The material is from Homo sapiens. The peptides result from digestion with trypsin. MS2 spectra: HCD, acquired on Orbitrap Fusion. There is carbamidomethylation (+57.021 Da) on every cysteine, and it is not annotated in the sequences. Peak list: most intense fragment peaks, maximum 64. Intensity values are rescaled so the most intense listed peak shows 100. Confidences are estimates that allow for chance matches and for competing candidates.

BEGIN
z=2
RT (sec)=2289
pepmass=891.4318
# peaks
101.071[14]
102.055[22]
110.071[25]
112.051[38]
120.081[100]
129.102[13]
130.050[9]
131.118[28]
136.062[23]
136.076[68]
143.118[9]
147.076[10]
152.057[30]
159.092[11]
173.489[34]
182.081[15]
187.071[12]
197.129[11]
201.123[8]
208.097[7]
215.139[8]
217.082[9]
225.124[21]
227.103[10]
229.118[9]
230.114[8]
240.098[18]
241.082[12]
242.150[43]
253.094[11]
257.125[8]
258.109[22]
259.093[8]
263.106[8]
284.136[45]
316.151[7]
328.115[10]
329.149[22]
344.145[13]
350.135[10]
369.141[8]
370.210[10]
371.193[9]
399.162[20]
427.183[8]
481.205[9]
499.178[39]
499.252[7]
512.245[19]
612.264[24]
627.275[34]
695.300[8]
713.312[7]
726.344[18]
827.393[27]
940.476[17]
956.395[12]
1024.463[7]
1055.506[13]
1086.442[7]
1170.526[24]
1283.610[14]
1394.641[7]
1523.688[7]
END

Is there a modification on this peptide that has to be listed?
No.

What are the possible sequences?
1. LQQELDDLTVDLDHQ [near certain, 99%]

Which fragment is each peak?
y2 at 284.136, b2 at 242.150, y5 at 627.275, y7 at 827.393, immonium H at 110.071, y10 at 1170.526, immonium E at 102.055, b2-NH3 at 225.124, y3 at 399.162, y4 at 512.245, y6 at 726.344, y8 at 940.476, immonium Q at 101.071, y11 at 1283.610, y9 at 1055.506, int(LDD) at 344.145, b3 at 370.210, y1 at 147.076, int(DLDH) at 481.205, int(QEL) at 371.193, y1-NH3 at 130.050, y12-H2O at 1394.641, b4 at 499.252, y13-NH3 at 1523.688, int(TVD) at 316.151

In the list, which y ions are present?
y1, y2, y3, y4, y5, y6, y7, y8, y9, y10 and y11.